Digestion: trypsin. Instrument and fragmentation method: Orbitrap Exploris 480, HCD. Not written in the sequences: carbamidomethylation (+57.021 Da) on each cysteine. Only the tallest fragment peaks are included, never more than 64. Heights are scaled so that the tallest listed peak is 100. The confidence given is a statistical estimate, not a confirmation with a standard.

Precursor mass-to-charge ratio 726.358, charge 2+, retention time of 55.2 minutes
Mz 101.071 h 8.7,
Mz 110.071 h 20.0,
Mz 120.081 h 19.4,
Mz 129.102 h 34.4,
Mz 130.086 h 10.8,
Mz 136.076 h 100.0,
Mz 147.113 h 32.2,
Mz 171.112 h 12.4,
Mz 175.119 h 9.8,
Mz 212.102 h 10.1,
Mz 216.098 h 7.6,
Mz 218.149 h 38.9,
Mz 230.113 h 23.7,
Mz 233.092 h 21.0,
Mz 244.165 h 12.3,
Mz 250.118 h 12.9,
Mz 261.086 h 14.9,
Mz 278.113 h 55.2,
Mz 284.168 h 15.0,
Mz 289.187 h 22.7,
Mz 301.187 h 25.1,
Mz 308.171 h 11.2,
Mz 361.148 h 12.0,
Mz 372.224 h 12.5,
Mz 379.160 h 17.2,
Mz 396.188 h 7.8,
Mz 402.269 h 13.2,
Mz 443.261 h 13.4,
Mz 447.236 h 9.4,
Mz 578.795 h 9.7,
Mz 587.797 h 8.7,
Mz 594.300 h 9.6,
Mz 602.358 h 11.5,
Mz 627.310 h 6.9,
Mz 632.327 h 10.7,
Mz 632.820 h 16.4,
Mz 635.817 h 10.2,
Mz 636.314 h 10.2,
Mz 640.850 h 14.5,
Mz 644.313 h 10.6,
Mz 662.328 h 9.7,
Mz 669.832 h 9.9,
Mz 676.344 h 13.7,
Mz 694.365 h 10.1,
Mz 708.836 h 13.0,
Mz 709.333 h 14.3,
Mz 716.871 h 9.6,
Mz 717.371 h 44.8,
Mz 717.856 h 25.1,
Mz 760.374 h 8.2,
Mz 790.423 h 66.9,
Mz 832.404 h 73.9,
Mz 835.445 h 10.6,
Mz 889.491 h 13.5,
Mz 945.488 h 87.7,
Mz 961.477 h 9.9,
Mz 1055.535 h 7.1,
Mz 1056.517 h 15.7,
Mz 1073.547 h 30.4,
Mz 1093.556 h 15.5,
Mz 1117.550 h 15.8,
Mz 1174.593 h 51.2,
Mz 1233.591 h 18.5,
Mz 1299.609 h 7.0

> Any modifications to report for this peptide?
Nope.

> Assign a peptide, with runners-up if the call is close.
YNTQLDDAEIAAK [high]

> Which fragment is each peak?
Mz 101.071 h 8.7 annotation imm Q,
Mz 110.071 h 20.0 annotation ?,
Mz 120.081 h 19.4 annotation ?,
Mz 129.102 h 34.4 annotation y1-H2O,
Mz 130.086 h 10.8 annotation y1-NH3,
Mz 136.076 h 100.0 annotation imm Y,
Mz 147.113 h 32.2 annotation y1,
Mz 171.112 h 12.4 annotation ?,
Mz 175.119 h 9.8 annotation ?,
Mz 212.102 h 10.1 annotation TQ-H2O internal,
Mz 216.098 h 7.6 annotation NT internal,
Mz 218.149 h 38.9 annotation y2,
Mz 230.113 h 23.7 annotation TQ internal,
Mz 233.092 h 21.0 annotation ?,
Mz 244.165 h 12.3 annotation ?,
Mz 250.118 h 12.9 annotation a2,
Mz 261.086 h 14.9 annotation b2-NH3,
Mz 278.113 h 55.2 annotation b2,
Mz 284.168 h 15.0 annotation ?,
Mz 289.187 h 22.7 annotation y3,
Mz 301.187 h 25.1 annotation ?,
Mz 308.171 h 11.2 annotation ?,
Mz 361.148 h 12.0 annotation b3-H2O,
Mz 372.224 h 12.5 annotation ?,
Mz 379.160 h 17.2 annotation b3,
Mz 396.188 h 7.8 annotation ?,
Mz 402.269 h 13.2 annotation y4,
Mz 443.261 h 13.4 annotation ?,
Mz 447.236 h 9.4 annotation ?,
Mz 578.795 h 9.7 annotation y11-H2O^2,
Mz 587.797 h 8.7 annotation y11^2,
Mz 594.300 h 9.6 annotation ?,
Mz 602.358 h 11.5 annotation ?,
Mz 627.310 h 6.9 annotation ?,
Mz 632.327 h 10.7 annotation ?,
Mz 632.820 h 16.4 annotation ?,
Mz 635.817 h 10.2 annotation y12-H2O^2,
Mz 636.314 h 10.2 annotation y12-NH3^2,
Mz 640.850 h 14.5 annotation ?,
Mz 644.313 h 10.6 annotation ?,
Mz 662.328 h 9.7 annotation ?,
Mz 669.832 h 9.9 annotation ?,
Mz 676.344 h 13.7 annotation ?,
Mz 694.365 h 10.1 annotation ?,
Mz 708.836 h 13.0 annotation ?,
Mz 709.333 h 14.3 annotation ?,
Mz 716.871 h 9.6 annotation ?,
Mz 717.371 h 44.8 annotation y7,
Mz 717.856 h 25.1 annotation ?,
Mz 760.374 h 8.2 annotation ?,
Mz 790.423 h 66.9 annotation ?,
Mz 832.404 h 73.9 annotation y8,
Mz 835.445 h 10.6 annotation ?,
Mz 889.491 h 13.5 annotation ?,
Mz 945.488 h 87.7 annotation y9,
Mz 961.477 h 9.9 annotation ?,
Mz 1055.535 h 7.1 annotation y10-H2O,
Mz 1056.517 h 15.7 annotation y10-NH3,
Mz 1073.547 h 30.4 annotation y10,
Mz 1093.556 h 15.5 annotation ?,
Mz 1117.550 h 15.8 annotation ?,
Mz 1174.593 h 51.2 annotation y11,
Mz 1233.591 h 18.5 annotation ?,
Mz 1299.609 h 7.0 annotation ?
Another precursor seems to contribute: IGSTGM[Oxidation]VPVFYHK, 2+, precursor 726.37. Ions: b2 171.112, y3 447.236, y4 594.300, y6 790.423, y7 889.491